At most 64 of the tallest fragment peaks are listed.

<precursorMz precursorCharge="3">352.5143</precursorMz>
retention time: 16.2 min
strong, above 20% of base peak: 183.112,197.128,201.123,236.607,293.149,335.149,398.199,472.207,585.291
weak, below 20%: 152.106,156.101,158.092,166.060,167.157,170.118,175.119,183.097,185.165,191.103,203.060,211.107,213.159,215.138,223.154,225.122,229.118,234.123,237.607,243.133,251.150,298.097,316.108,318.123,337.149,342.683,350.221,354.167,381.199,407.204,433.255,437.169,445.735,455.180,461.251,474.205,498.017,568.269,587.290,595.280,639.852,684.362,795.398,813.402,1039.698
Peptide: ELEVIHC[Carbamidomethyl]R
Conf.: 0.99
Also possible: n/a
Molecular formula: C44H74N14O14S | Explained intensity: 77% | Cleavages seen: 6 of 7
Annotation:
mz,ion
158.092,y1-NH3
175.119,y1
185.165,int VI-CO
201.123,int EV-CO
211.107,int EV-H2O
213.159,int VI
215.138,a2
223.154,int IH-CO
225.122,b2-H2O
229.118,int EV
236.607,y3 2+
243.133,b2
251.150,int IH
293.149,y4 2+
298.097,int HC[Carbamidomethyl]
318.123,y2-NH3
335.149,y2
342.683,y5 2+
350.221,int VIH
354.167,b3-H2O
398.199,y6-H2O 2+
407.204,y6 2+
455.180,y3-NH3
472.207,y3
568.269,y4-NH3
585.291,y4
684.362,y5
795.398,y6-H2O
813.402,y6

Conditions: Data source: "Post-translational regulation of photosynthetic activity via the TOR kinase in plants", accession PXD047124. Origin (species): Nicotiana benthamiana. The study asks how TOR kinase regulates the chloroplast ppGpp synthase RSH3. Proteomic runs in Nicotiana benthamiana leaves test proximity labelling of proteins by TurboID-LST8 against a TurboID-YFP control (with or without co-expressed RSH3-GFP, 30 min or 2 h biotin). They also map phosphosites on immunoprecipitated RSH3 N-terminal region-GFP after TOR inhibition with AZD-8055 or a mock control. Conditions of this sample: material: leaf; treatment: biotin labelling; time: 2 h; extract: streptavidin enrichment of biotinylated proteins. Proteins were subjected to digestion with trypsin. The instrument was Q Exactive, and the fragmentation method was HCD.